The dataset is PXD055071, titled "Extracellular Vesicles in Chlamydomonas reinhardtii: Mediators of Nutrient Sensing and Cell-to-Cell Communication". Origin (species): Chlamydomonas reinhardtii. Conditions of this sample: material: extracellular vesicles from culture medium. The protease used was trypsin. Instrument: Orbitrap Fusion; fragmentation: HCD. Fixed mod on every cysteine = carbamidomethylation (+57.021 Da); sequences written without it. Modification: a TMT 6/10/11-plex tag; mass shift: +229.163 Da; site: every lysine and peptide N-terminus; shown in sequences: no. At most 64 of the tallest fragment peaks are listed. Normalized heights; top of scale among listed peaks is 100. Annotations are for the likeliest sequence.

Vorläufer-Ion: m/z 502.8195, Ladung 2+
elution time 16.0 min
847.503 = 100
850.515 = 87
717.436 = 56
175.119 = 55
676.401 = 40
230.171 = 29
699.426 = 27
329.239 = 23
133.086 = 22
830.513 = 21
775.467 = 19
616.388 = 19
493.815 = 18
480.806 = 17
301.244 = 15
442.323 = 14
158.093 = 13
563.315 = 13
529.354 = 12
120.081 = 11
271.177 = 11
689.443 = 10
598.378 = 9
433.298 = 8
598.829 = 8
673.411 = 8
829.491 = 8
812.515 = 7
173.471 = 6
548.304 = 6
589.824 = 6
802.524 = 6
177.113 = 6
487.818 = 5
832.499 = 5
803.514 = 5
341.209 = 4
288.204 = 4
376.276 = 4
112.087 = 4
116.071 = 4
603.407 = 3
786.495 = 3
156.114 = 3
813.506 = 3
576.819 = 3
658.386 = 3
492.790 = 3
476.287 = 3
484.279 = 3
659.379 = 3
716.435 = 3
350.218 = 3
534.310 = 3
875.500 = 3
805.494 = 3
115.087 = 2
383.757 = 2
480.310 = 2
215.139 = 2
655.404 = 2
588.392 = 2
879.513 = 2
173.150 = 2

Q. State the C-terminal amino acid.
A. Arginine, symbol R.

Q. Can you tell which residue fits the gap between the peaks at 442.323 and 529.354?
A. The two peaks differ by 87.031; this matches serine (S), residue mass 87.032.

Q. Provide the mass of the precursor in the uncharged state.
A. 1003.624 Da, obtained as 2 × (m/z − 1.00728).

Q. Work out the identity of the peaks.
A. 112.087 imm R-NH3, 158.093 y1-NH3, 175.119 y1, 215.139 TL internal, 230.171 tag ion, 271.177 y2-NH3, 288.204 y2, 301.244 a1, 329.239 b1, 442.323 b2, 476.287 y4, 493.815 p-H2O++, 529.354 b3, 563.315 y5, 588.392 a4, 598.378 b4-H2O, 616.388 b4, 658.386 y6-H2O, 659.379 y6-NH3, 676.401 y6, 689.443 a5, 699.426 b5-H2O, 717.436 b5, 802.524 a6, 812.515 b6-H2O, 830.513 b6

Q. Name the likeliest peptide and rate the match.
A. {"VLSSTLR": 0.99}

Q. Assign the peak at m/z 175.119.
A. m/z 175.119 is identified as y1, representing the last residue (R), charge 1+.